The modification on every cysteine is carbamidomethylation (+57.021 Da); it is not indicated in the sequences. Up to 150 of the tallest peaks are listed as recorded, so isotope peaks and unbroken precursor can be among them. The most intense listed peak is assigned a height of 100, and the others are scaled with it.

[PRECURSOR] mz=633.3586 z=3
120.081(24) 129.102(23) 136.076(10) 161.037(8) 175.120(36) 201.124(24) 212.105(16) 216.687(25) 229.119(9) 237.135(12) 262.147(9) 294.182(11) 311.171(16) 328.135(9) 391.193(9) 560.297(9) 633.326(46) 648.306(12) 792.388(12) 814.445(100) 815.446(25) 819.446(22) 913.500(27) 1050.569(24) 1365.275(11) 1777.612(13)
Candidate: VGQSLLLHHVPNVLSER
P(correct): 90%
Mods: none | Monoisotopic mass: 1897.0534 Da | Explained intensity: 58% | Bond coverage: 5 of 16 | Species: Proteus mirabilis
Peak labels:
129.102	a2+
175.120	y1+
201.124	internal SL
212.105	internal PN
237.135	internal HV
311.171	internal VPN
391.193	y3+
814.445	y7+
815.446	y7+ M+1
913.500	y8+
1050.569	y9+

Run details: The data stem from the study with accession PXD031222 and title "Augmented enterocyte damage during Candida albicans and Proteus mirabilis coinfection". Species listed for the study: Candida albicans and Proteus mirabilis HI4320. The sample: strain: HI4320; medium: KBM cell culture medium; treatment: none (unconditioned medium); time: 5 h. Protease: trypsin. Acquisition instrument: Q Exactive HF.